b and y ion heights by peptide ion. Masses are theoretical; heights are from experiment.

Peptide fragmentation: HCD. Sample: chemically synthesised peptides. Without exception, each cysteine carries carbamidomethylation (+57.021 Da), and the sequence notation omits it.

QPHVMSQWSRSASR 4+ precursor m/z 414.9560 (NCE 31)
175.119 21 y1
226.119 2 b2
262.151 7 y2
288.664 2 y5(2+)
297.147 6 b5(2+)
332.180 31 y6(2+)
333.188 6 y3
363.178 5 b3
420.220 13 y4
425.220 77 y7(2+)
462.246 4 b4
477.902 15 y12(3+)
489.249 28 y8(2+)
510.253 3 y13(3+)
532.765 100 y9(2+)
541.248 2 b9(2+)
593.286 7 b5
598.285 67 y10(2+)
647.820 24 y11(2+)
680.318 3 b6
716.349 10 y12(2+)

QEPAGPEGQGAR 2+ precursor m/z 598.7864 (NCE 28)
258.108 20 b2
303.178 3 y3
355.161 2 b3
357.680 4 y7(2+)
386.191 5 y8(2+)
470.236 100 y10(2+)
488.258 7 y5
714.353 14 y7
771.374 21 y8
842.411 4 y9
939.464 50 y10

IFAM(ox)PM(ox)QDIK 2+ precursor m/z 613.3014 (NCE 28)
147.113 8 y1
260.197 15 y2
261.160 42 b2
332.197 35 b3
374.189 6 y6(2+)
375.224 2 y3
447.707 10 y7(2+)
479.232 19 b4
483.225 14 y8(2+)
503.282 3 y4
556.759 22 y9(2+)
576.285 1 b5
650.318 2 y5
723.320 1 b6
747.371 100 y6
851.379 1 b7
894.406 16 y7
965.443 50 y8
1079.490 1 b9
1112.511 7 y9

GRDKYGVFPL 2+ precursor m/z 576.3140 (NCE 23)
132.102 1 y1
214.130 1 b2
229.155 100 y2
329.157 1 b3
376.223 22 y3
388.706 2 b7(2+)
457.252 1 b4
462.240 18 b8(2+)
510.767 20 b9(2+)
547.803 8 y9(2+)
620.315 2 b5
776.405 26 b7
923.473 100 b8

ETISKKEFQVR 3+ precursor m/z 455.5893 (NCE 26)
175.119 7 y1
231.098 9 b2
274.187 8 y2
275.161 3 y4(2+)
402.246 14 y3
403.730 11 y6(2+)
467.777 18 y7(2+)
511.293 100 y8(2+)
549.314 21 y4
567.835 94 y9(2+)
618.359 22 y10(2+)
678.357 17 y5
806.452 15 y6
934.547 3 y7

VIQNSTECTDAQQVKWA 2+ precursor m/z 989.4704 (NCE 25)
213.160 13 b2
276.134 26 y2
341.218 27 b3
404.229 100 y3
455.261 16 b4
503.298 27 y4
542.293 16 b5
631.356 27 y5
643.341 6 b6
759.415 21 y6
772.384 7 b7
830.452 19 y7
883.394 50 y15(2+)
932.414 6 b8
939.936 7 y16(2+)
944.947 28 b16(2+)
1033.462 7 b9
1046.526 13 y9
1148.489 5 b10
1206.557 29 y10
1219.526 6 b11
1335.600 20 y11
1347.584 16 b12
1436.647 17 y12
1475.643 8 b13
1523.679 8 y13
1574.712 12 b14
1637.722 14 y14

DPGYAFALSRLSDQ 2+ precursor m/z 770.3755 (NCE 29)
147.076 9 y1
213.087 31 b2
262.103 3 y2
270.108 72 b3
349.135 2 y3
433.172 35 b4
462.219 1 y4
504.209 56 b5
539.769 4 b10(2+)
596.311 2 b11(2+)
618.321 9 y5
639.828 4 b12(2+)
651.277 22 b6
697.341 5 b13(2+)
705.353 30 y6
712.862 9 y13(2+)
722.314 17 b7
818.437 36 y7
835.398 8 b8
889.474 53 y8
922.430 2 b9
1036.542 78 y9
1078.532 4 b10
1107.579 100 y10
1191.616 5 b11
1270.643 13 y11
1278.648 4 b12
1327.664 15 y12
1393.675 3 b13

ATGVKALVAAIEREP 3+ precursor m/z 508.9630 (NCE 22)
116.071 12 y1
173.092 9 b2
245.113 1 y2
265.632 1 y4(2+)
321.203 3 b7(2+)
322.174 42 y5(2+)
329.182 4 b4
357.693 21 y6(2+)
370.737 11 b8(2+)
393.211 21 y7(2+)
401.214 16 y3
406.255 38 b9(2+)
441.774 33 b10(2+)
442.745 1 y8(2+)
457.277 1 b5
498.316 5 b11(2+)
528.314 2 b6
530.257 100 y4
562.837 1 b12(2+)
598.854 2 y11(2+)
640.888 6 b13(2+)
641.398 34 b7
643.341 76 y5
648.388 1 y12(2+)
676.898 20 y13(2+)
705.409 30 b14(2+)
714.378 48 y6
727.422 3 y14(2+)
740.466 45 b8
785.415 25 y7
811.504 42 b9
882.541 43 b10
995.625 1 b11

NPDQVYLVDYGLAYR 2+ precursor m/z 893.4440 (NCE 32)
175.119 7 y1
212.103 14 b2
327.130 11 b3
338.182 3 y2
409.219 5 y3
455.188 23 b4
522.303 2 y4
554.257 14 b5
579.325 10 y5
717.320 5 b6
742.388 54 y6
830.404 2 b7
836.422 2 y14(2+)
857.415 36 y7
956.484 41 y8
1044.500 1 b9
1069.568 44 y9
1232.631 100 y10
1331.699 35 y11
1459.758 18 y12
1574.785 10 y13

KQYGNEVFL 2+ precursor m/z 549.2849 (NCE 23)
132.102 15 y1
257.161 1 b2
279.170 64 y2
360.669 6 b6(2+)
378.239 1 y3
410.203 12 b7(2+)
420.224 2 b3
477.246 1 b4
483.738 7 b8(2+)
507.281 1 y4
591.289 2 b5
621.324 1 y5
678.346 1 y6
720.331 24 b6
819.400 100 b7
841.409 1 y7
966.468 29 b8

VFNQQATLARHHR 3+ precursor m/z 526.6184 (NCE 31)
175.119 7 y1
247.144 9 b2
312.178 1 y2
361.187 1 b3
445.757 4 y7(2+)
449.237 1 y3
481.276 11 y8(2+)
545.305 18 y9(2+)
609.334 22 y10(2+)
666.356 100 y11(2+)
739.890 35 y12(2+)

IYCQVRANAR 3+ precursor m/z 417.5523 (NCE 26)
175.119 2 y1
246.156 1 y2
277.155 2 b2
294.172 1 y5(2+)
343.706 1 y6(2+)
360.199 1 y3
407.736 4 y7(2+)
431.236 1 y4
437.185 1 b3
487.751 75 y8(2+)
569.283 100 y9(2+)

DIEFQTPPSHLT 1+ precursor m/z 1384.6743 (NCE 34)
229.118 4 b2
358.161 11 b3
370.208 5 y3
457.241 2 y4
505.229 3 b4
554.293 7 y5
651.346 100 y6
734.336 4 b6
752.394 9 y7
831.388 1 b7
880.452 1 y8
1027.521 2 y9
1152.532 3 b10
1265.616 2 b11
1269.647 1 y11

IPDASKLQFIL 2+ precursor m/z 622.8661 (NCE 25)
132.102 2 y1
211.144 7 b2
245.186 8 y2
326.171 3 b3
392.254 2 y3
397.208 3 b4
427.243 1 b8(2+)
484.240 2 b5
500.777 39 b9(2+)
520.313 1 y4
557.319 52 b10(2+)
566.324 100 y10(2+)
612.335 3 b6
633.397 1 y5
725.419 2 b7
761.492 2 y6
848.524 4 y7
853.478 6 b8
919.561 4 y8
1000.546 16 b9
1034.588 14 y9
1113.630 3 b10
1131.641 9 y10